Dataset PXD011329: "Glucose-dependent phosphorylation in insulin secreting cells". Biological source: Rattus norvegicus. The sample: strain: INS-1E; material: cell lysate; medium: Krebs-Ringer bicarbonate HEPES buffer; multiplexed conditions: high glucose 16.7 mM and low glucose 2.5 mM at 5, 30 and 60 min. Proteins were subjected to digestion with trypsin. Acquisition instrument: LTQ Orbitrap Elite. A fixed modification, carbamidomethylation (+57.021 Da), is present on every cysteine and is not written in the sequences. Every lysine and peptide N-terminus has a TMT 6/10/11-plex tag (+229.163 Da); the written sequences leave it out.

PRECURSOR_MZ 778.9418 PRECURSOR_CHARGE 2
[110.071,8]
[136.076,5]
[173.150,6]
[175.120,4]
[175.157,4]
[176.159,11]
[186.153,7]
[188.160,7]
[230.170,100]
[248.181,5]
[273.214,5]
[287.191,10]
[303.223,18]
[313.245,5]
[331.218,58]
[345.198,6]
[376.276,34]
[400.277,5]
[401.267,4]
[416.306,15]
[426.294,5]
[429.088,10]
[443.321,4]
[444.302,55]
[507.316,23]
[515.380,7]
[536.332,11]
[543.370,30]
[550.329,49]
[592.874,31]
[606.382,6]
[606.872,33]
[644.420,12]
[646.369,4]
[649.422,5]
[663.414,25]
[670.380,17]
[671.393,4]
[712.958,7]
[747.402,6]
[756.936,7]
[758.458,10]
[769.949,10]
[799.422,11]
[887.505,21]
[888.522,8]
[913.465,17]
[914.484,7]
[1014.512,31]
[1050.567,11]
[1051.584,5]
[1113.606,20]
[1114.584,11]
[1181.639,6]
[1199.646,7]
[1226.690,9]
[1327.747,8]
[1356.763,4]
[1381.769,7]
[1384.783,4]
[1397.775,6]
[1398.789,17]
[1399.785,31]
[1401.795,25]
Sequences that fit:
1) TIVTNEYMK (prob. 99%)
Modifications: only the fixed ones; Elemental formula: C64[13C]8H119N13[15N]2O20S; Bond coverage: 8 of 8; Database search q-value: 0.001; Source protein: Phosphatidylinositol transfer protein beta isoform (Pitpnb, P53812); Location: 96-104; Taxon: Rattus norvegicus; Precursor neutral mass: 1555.869 Da
Ions assigned: 376.28 y1 +K, 507.32 y2 +M, 670.38 y3 +Y, 799.42 y4 +E, 913.47 y5 +N, 1014.51 y6 +T, 331.22 b1 +T, 444.30 b2 +I, 543.37 b3 +V, 644.42 b4 +T, 758.46 b5 +N, 887.51 b6 +E, 1050.57 b7 +Y, 426.29 b2-H2O, 303.22 a1, 416.31 a2, 515.38 a3, 136.08 imm. Y, 230.17 tag ion